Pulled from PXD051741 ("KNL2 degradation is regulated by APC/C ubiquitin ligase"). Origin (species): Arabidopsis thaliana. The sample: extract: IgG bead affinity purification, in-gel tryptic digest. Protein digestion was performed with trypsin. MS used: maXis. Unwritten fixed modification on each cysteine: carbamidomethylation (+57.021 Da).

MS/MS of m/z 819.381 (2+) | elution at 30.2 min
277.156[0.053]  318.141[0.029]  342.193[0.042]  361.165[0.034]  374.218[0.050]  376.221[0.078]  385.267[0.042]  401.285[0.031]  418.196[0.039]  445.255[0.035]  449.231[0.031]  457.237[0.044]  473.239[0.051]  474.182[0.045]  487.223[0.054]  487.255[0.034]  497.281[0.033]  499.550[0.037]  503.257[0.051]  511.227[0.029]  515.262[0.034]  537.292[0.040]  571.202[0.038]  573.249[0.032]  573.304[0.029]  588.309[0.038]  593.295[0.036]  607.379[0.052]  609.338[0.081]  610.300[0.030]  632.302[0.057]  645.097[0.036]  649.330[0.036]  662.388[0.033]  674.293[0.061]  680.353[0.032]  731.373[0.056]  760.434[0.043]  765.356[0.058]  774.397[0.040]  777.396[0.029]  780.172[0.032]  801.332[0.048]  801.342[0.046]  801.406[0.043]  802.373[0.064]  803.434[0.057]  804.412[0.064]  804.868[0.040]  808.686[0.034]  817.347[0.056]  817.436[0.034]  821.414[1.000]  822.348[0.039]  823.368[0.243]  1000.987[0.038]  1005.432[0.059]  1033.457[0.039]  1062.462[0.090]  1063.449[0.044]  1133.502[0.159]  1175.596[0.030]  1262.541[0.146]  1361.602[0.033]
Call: LYVEAGCNVEEAQR (99%)
Mods: only the fixed ones
Formula: C68H108N20O25S
Theoretical neutral mass: 1636.7515 Da
Order taken from the database: L1-Y2, C7-N8, A12-R14
Assigned peaks:
y3 374.22
y4 503.26
y5 632.30
y6 731.37
y8 1005.43
y9 1062.46
y10 1133.50
y11 1262.54
y12 1361.60
b2 277.16
b3 376.22
b4-H2O 487.26